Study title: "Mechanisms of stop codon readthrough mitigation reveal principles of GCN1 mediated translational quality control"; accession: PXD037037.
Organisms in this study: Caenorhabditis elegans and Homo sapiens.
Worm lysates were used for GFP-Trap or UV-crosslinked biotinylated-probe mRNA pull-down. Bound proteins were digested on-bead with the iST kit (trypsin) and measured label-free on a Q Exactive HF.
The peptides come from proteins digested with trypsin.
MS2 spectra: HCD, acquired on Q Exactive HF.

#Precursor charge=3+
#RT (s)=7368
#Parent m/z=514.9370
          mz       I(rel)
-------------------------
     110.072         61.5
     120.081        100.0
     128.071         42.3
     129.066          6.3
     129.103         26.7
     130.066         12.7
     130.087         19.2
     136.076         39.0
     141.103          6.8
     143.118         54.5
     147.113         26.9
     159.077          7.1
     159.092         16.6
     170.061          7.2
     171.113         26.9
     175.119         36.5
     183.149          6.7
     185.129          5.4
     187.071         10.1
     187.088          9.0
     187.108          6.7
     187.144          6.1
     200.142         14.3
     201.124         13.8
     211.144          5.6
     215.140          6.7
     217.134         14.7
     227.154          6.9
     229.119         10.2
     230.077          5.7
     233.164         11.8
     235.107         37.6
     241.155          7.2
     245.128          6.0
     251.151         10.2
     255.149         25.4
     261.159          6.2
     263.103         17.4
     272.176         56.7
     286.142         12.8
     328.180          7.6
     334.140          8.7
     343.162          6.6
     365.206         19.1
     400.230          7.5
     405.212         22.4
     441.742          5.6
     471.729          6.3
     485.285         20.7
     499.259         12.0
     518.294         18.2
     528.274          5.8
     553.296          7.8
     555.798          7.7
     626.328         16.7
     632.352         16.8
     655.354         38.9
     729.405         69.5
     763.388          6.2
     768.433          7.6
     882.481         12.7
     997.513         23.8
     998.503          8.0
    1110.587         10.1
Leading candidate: VADFLDNIHITER
Conf.: very strong
Mods: none; Theoretical neutral mass: 1541.7838 Da; Precursor error: +3.5 ppm; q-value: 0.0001; Observed mass: 1541.789 Da
Annotation: imm(H) (110.072) | imm(F) (120.081) | a2 (143.118) | b2 (171.113) | y1 (175.119) | b3 (286.142) | y5²⁺ (328.180) | int ADF (334.140) | int LDN (343.162) | y3 (405.212) | y7²⁺ (441.742) | y8²⁺ (499.259) | y4 (518.294) | b5-H2O (528.274) | y9²⁺ (555.798) | y5 (655.354) | y6 (768.433) | y7 (882.481) | y8 (997.513) | y9 (1110.587)